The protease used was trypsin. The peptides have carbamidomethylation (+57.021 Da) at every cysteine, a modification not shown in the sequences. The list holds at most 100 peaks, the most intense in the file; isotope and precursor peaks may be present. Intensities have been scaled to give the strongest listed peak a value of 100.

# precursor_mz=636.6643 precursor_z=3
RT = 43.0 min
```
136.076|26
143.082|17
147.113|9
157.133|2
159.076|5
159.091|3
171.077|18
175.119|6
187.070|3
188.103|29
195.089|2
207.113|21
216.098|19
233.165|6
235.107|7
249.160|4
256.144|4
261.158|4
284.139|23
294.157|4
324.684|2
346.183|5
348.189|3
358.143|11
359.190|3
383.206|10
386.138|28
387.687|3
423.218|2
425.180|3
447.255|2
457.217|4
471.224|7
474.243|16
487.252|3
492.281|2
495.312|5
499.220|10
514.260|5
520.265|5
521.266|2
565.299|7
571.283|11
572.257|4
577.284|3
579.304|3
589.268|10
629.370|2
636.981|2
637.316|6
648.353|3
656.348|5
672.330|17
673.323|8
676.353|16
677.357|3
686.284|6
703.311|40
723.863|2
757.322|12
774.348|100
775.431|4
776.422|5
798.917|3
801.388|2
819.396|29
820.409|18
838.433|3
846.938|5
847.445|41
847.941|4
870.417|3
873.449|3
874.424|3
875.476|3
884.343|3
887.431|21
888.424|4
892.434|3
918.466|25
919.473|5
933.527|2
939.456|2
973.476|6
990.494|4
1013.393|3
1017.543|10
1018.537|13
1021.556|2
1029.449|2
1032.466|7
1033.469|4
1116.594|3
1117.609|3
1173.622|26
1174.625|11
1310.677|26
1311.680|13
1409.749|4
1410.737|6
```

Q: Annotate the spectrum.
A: y1 = 147.113, y4 = 514.260, y5 = 571.283, y6 = 672.330, y7 = 819.396, y8 = 918.466, y9 = 1017.543, y10 = 1116.594, y11 = 1173.622, y12 = 1310.677, y13 = 1409.749, y15^2 = 846.938, b2 = 216.098, b4 = 499.220, y3-H2O = 359.190, y7-H2O = 801.388, y15-NH3^2 = 838.433, b7-H2O^2 = 387.687, b8-NH3 = 874.424, b9-NH3 = 973.476, b9-NH3^2 = 487.252, a2 = 188.103, int(VHG) = 294.157, int(VFT) = 348.189, int(PWV) = 383.206, int(PWVH) = 520.265, int(PWVHG) = 577.284, int(PWVHGV) = 676.353, immonium W = 159.091, int(PWVH) M+1 = 521.266, int(PWVHGV) M+1 = 677.357, y8 M+1 = 919.473, y11 M+1 = 1174.625, y12 M+1 = 1311.680

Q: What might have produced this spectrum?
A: NTPWVHGVVVFTGHETK
Assignment confidence: secure

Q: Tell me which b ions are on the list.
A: b2 and b4.

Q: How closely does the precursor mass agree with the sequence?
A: m/z calculated: 636.6636. Resulting error: +1.1 ppm.

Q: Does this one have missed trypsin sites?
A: None were missed.